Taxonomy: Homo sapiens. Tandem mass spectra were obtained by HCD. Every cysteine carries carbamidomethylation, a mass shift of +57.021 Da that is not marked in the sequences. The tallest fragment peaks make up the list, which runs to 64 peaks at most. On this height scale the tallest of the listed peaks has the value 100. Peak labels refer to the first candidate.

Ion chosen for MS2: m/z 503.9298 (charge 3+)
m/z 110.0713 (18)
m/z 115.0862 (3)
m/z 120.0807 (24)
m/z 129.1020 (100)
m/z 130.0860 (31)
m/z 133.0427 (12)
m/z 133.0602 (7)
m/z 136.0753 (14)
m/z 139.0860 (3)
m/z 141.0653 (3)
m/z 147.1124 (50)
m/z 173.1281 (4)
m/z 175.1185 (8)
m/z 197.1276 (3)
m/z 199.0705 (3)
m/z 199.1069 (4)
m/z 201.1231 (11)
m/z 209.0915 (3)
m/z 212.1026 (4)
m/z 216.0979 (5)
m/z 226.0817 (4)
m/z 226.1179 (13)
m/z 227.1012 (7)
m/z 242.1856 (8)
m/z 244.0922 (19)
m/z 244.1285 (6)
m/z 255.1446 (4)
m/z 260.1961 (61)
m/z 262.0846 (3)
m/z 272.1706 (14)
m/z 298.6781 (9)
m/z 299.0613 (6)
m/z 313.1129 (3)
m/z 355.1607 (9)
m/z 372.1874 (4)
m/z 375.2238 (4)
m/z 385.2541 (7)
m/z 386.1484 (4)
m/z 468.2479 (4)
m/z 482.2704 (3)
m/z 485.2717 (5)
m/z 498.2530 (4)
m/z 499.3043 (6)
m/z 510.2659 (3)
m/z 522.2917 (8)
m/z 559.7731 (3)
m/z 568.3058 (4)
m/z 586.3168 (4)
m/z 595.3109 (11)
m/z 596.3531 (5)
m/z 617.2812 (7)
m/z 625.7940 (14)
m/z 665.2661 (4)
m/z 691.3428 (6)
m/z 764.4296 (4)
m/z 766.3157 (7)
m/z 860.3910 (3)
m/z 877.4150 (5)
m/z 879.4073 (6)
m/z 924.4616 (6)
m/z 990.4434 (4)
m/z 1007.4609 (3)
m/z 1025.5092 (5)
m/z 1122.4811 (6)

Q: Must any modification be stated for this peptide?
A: No.

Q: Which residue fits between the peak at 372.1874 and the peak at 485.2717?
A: That is a gap of 113.0843, so it matches leucine or isoleucine (L/I) (residue mass 113.0841).

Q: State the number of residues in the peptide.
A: 12 residues long.

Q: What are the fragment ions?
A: 147.11 y1 +K, 260.20 y2 +L, 375.22 y3 +D, 522.29 y4 +F, 764.43 y6 +NK, 924.46 y7 +C, 1025.51 y8 +T, 691.34 y11^2+ +DQL, 244.13 b2 +KD, 372.19 b3 +Q, 485.27 b4 +L, 586.32 b5 +T, 860.39 b7 +CN, 625.79 b10^2+ +KFD, 129.10 y1-H2O, 130.09 y1-NH3, 242.19 y2-H2O, 226.12 b2-H2O, 227.10 b2-NH3, 355.16 b3-NH3, 468.25 b4-NH3, 568.31 b5-H2O, 559.77 b9-NH3^2+, 617.28 b10-NH3^2+, 498.25 precursor-NH3^3+, 216.10 int. DQ-CO, 244.09 int. DQ, 262.08 int. TC, 120.08 immonium F, 133.04 immonium C(cam)

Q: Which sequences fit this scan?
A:
1) KDQLTCNKFDLK, 99%